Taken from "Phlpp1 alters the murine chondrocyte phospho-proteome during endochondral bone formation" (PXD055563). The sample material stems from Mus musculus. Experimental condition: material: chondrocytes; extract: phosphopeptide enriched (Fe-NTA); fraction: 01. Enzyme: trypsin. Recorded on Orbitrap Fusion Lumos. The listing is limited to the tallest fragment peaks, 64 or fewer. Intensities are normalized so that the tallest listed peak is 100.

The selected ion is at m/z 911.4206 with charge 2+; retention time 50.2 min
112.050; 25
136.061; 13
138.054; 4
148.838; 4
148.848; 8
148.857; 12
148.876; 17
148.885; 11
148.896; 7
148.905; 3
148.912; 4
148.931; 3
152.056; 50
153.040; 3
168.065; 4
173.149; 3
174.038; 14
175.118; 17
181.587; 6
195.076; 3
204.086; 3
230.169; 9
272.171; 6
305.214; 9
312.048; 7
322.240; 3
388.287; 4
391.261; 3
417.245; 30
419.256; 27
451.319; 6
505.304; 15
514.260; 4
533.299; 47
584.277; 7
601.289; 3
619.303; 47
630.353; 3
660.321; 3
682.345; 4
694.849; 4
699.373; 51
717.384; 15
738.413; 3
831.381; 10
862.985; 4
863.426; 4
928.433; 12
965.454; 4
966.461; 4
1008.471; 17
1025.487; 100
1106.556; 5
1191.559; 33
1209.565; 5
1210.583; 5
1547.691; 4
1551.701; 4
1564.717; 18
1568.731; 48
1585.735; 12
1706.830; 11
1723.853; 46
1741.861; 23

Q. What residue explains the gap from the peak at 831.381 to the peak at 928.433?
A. The residue mass of proline (P) is 97.053, which matches the gap of 97.052.

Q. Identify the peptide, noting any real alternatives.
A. [TMTpro]-NNPS[Phospho]PPPDSDLER
Confidence: firm
Also possible: nothing close

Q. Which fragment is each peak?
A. [(175.12, "y1"), (305.21, "intact tag"), (391.26, "a1"), (417.25, "y3"), (419.26, "b1"), (505.30, "a2"), (514.26, "y4-H2O"), (533.30, "b2"), (601.29, "y5-H2O"), (619.30, "y5"), (630.35, "b3"), (699.37, "b4-H3PO4"), (831.38, "y7"), (928.43, "y8"), (1025.49, "y9"), (1191.56, "y11-H3PO4")]